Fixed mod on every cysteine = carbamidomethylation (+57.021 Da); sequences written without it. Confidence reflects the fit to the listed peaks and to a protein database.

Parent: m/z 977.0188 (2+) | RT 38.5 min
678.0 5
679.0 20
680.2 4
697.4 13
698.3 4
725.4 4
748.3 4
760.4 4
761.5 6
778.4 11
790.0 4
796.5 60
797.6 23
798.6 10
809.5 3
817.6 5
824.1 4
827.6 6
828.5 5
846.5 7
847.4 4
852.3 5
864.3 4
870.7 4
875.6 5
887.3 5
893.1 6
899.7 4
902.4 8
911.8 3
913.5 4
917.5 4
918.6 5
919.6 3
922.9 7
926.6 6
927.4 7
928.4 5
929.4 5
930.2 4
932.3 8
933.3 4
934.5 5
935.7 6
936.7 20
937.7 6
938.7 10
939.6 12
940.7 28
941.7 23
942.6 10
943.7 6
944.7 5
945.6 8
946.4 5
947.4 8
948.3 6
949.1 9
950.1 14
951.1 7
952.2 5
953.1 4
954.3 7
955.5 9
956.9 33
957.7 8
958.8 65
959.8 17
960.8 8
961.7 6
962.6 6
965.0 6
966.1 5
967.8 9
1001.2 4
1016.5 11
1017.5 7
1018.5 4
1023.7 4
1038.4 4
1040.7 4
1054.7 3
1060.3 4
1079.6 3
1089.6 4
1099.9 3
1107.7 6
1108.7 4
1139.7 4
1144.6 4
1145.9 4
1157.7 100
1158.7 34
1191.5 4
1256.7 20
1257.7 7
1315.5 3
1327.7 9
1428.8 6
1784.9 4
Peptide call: APPASTTAVPTLSEGLTSPR
Match confidence: highly likely
Formula: C84H141N23O30 | Calculated monoisotopic mass: 1952.0215 Da | Matched intensity: 36% | Bond coverage: 6 of 19 | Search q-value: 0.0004 | Taxon: Homo sapiens
Matched peaks: 1157.7 (y11); 796.5 (b9); 1158.7 (y11 iso1); 797.6 (b9 iso1); 1256.7 (y12); 697.4 (b8); 778.4 (b9-H2O); 1327.7 (y13); 967.8 (parent-H2O++); 846.5 (y8); 1257.7 (y12 iso1); 893.1 (y18++); 1107.7 (b12); 1428.8 (y14); 847.4 (y8 iso1); 1108.7 (b12 iso1); 698.3 (b8 iso1); 1089.6 (b12-H2O); 1784.9 (y18); 1139.7 (y11-H2O); 1079.6 (a12)

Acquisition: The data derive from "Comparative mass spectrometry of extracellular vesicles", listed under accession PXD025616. The study's record names Homo sapiens and Mus musculus. Conditions of this sample: treatment: ITGAV immunoprecipitation; extract: anti-ITGAV pull-down with streptavidin magnetic beads. The proteins underwent trypsin digestion. Fragmentation by CID; spectra measured on Orbitrap Fusion Lumos. Low-resolution MS/MS; allow 0.5 m/z on fragment masses.